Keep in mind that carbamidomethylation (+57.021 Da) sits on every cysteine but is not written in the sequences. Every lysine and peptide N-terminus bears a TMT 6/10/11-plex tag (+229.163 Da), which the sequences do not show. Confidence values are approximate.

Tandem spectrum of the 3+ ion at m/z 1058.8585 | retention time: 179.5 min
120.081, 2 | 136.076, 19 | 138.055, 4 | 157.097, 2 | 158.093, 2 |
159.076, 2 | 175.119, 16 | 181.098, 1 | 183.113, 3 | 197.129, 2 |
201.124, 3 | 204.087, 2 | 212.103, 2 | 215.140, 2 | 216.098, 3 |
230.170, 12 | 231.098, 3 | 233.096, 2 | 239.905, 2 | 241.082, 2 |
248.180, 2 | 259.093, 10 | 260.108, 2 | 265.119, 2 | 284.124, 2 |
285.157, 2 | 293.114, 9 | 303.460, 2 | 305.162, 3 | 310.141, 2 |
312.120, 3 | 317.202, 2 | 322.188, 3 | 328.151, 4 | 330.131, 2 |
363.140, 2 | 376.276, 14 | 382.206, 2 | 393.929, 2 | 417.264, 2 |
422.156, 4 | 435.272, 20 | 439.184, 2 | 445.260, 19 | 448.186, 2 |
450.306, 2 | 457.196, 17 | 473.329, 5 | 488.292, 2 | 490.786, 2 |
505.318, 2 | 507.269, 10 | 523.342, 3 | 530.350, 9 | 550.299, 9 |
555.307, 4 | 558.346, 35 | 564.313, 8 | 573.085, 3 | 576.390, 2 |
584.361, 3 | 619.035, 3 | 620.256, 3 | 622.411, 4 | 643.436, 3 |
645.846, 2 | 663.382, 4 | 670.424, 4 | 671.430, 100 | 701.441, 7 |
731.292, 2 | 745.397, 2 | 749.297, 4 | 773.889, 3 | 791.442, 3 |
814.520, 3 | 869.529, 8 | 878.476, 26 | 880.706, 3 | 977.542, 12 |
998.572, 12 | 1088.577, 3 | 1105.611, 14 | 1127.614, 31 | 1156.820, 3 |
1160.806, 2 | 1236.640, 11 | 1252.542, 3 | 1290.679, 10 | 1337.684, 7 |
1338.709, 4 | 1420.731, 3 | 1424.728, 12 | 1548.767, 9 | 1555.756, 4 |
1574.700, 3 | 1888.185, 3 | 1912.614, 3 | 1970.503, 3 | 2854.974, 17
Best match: SQILPTEEYEEAMSTMQVSQLDLFR, confident, 99%
PTMs: only the fixed ones
Error: +2.3 ppm
Intensity explained: 74%
Bond coverage: 22 of 24
Protein: Transmembrane prolyl 4-hydroxylase (P4HTM, Q9NXG6)
Neutral mass: 3173.554 Da
Residues whose order the peaks leave open: P5-T6
Annotation:
* 120.081 = immonium F
* 136.076 = immonium Y
* 158.093 = y1-NH3
* 175.119 = y1
* 216.098 = internal SQ
* 230.170 = intact tag
* 231.098 = internal TE
* 233.096 = internal TM
* 241.082 = internal EE-H2O
* 259.093 = internal EE
* 260.108 = internal MQ
* 265.119 = internal EY-CO
* 293.114 = internal EY
* 305.162 = y2-NH3
* 310.141 = internal PTE-H2O
* 312.120 = internal EEA-H2O
* 317.202 = b1
* 322.188 = y2
* 328.151 = internal PTE
* 330.131 = internal EEA
* 417.264 = a2
* 422.156 = internal EEY
* 435.272 = y3
* 445.260 = b2
* 448.186 = internal STMQ
* 457.196 = internal PTEE
* 530.350 = a3
* 550.299 = y4
* 558.346 = b3
* 620.256 = internal PTEEY
* 643.436 = a4
* 663.382 = y5
* 671.430 = b4
* 749.297 = internal PTEEYE
* 791.442 = y6
* 869.529 = b6
* 878.476 = y7
* 977.542 = y8
* 998.572 = b7
* 1088.577 = y9-NH3
* 1105.611 = y9
* 1127.614 = b8
* 1236.640 = y10
* 1290.679 = b9
* 1337.684 = y11
* 1424.728 = y12
* 1548.767 = b11
* 1555.756 = y13

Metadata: Sample from Homo sapiens. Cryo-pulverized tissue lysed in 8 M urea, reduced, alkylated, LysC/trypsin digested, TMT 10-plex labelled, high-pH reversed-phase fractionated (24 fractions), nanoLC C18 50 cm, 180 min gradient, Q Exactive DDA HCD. Cleaved with trypsin. Instrument = Q Exactive; fragmentation = HCD.